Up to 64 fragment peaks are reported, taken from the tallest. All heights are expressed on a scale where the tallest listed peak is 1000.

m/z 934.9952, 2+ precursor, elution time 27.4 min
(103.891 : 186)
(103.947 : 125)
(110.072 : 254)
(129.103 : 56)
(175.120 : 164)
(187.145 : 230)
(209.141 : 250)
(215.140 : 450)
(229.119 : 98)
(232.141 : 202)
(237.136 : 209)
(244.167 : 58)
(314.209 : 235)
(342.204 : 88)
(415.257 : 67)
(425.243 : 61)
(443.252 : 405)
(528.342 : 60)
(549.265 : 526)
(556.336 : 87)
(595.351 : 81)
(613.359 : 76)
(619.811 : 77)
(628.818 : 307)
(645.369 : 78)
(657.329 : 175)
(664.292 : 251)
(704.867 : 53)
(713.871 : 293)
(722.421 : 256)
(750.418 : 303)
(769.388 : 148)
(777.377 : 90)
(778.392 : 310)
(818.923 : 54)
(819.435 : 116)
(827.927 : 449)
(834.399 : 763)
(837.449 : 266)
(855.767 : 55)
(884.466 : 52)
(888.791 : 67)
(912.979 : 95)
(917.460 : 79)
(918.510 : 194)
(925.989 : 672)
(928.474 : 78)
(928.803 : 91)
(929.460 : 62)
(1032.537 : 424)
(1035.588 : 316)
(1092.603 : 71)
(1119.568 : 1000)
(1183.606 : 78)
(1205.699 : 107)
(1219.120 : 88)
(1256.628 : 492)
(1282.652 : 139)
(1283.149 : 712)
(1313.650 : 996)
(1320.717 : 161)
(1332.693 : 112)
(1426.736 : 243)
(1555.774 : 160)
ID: TLVELGHSVVGIDSTEGR (99%)
Modifications: none
Share of listed intensity explained: 81%
Backbone bonds with an ion: 14 of 17
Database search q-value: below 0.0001
Protein: Potassium uptake protein TrkA, putative (DVU_0412, Q72F06)
Neutral mass: 1867.976 Da
Marked peaks: 1119.568 (y11); 1313.650 (y13); 834.399 (y8); 925.989 (precursor-H2O²⁺); 549.265 (y5); 1256.628 (y12); 215.140 (b2); 827.927 (y16²⁺); 1032.537 (y10); 443.252 (b4); 1035.588 (b10); 778.392 (y15²⁺); 628.818 (y12²⁺); 750.418 (b7); 713.871 (y14²⁺); 837.449 (b8); 722.421 (a7); 110.072 (imm. H); 664.292 (y6); 1426.736 (y14); 314.209 (b3); 187.145 (a2); 232.141 (y2); 918.510 (b9-H2O); 657.329 (y13²⁺); 175.120 (y1); 1320.717 (b13); 1555.774 (y15); 769.388 (y15-H2O²⁺); 1205.699 (b12); 229.119 (int VE); 777.377 (y7); 342.204 (int LVE); 556.336 (b5); 595.351 (b6-H2O); 619.811 (y12-H2O²⁺); 613.359 (b6); 1092.603 (b11); 415.257 (a4); 425.243 (b4-H2O); 528.342 (a5); 818.923 (y16-H2O²⁺); 704.867 (y14-H2O²⁺); 884.466 (y17²⁺)

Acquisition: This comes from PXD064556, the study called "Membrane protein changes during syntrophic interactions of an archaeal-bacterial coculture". The study's record names Nitratidesulfovibrio vulgaris str. Hildenborough and Methanococcus maripaludis S2. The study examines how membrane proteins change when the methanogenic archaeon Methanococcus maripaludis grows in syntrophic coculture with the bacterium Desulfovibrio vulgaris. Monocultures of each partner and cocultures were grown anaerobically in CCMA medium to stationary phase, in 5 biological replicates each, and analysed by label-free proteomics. Recorded for this sample: material: whole cells; medium: CCMA medium, anaerobic, 37 °C; time: stationary phase. Enzymatic digestion was performed using trypsin. Precursors were fragmented using HCD; instrument: Orbitrap Exploris 480.